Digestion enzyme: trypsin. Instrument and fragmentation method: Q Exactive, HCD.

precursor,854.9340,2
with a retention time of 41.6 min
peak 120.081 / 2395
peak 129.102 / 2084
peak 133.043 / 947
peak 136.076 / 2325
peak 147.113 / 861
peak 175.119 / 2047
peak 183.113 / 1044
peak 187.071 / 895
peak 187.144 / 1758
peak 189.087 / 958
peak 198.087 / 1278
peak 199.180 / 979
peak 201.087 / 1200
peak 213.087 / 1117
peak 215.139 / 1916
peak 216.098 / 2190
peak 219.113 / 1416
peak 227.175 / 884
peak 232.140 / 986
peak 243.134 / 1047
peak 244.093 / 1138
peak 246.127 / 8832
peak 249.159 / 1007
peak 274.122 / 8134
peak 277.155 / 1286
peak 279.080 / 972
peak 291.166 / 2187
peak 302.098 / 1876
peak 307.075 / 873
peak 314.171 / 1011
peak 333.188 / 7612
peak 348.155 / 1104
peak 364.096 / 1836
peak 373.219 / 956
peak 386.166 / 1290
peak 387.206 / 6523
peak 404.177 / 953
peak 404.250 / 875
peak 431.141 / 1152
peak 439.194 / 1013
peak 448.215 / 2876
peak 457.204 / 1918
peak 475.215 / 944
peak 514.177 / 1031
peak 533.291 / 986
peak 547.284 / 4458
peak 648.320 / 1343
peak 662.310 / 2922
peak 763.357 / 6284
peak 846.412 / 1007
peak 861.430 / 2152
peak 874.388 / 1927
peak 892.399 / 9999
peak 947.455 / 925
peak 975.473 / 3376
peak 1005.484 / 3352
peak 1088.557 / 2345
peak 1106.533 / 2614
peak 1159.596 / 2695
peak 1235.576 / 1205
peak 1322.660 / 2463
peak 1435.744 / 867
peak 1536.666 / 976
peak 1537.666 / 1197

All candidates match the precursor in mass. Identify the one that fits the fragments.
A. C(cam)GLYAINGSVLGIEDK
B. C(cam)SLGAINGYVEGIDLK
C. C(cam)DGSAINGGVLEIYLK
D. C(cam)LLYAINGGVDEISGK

The answer is D. Tally of matched b and y ions: 1 for A, 1 for B, 1 for C and 13 for D.

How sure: 0.99
Labelled peaks: 129.102 [y1-H2O+], 133.043 [a1+], 136.076 [imm(Y)], 147.113 [y1+], 246.127 [a2+], 274.122 [b2+], 291.166 [y3+], 387.206 [b3+], 404.250 [y4+], 533.291 [y5+], 648.320 [y6+], 846.412 [precursor-NH3++], 861.430 [y9+], 975.473 [y10+], 1088.557 [y11+], 1159.596 [y12+], 1322.660 [y13+], 1435.744 [y14+]